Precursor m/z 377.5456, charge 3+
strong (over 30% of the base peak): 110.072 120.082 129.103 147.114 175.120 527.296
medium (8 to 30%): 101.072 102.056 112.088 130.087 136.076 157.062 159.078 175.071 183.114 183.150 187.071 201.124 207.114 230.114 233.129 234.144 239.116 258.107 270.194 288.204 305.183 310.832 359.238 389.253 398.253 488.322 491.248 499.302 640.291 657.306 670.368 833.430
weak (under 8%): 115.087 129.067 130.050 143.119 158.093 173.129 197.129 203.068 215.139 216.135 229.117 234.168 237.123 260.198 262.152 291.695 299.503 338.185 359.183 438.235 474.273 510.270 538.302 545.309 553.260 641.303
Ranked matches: {"RLQELDAASK": "secure"}
Explained intensity: 37%; Bonds covered: 7 of 9; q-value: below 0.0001; Protein match: Clathrin light chain B (CLTB, P09497); Protein's organism: Homo sapiens
Ions assigned: 101.072 immonium Q, 102.056 immonium E, 112.088 immonium R-NH3, 129.103 y1-H2O+, 130.087 y1-NH3+, 147.114 y1+, 216.135 y2-H2O+, 230.114 internal AAS, 234.144 y2+, 237.123 y5-H2O++, 270.194 b2+, 305.183 y3+, 398.253 b3+, 491.248 y5+, 499.302 a4+, 510.270 b4-NH3+, 527.296 b4+

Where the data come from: Sample organism: Homo sapiens. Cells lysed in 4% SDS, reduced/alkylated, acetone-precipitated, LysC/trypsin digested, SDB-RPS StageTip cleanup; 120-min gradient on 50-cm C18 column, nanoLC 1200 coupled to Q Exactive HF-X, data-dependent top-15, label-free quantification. Sample conditions: strain: U-2 OS; material: cells. The peptides result from digestion with trypsin. Fragmentation method: HCD.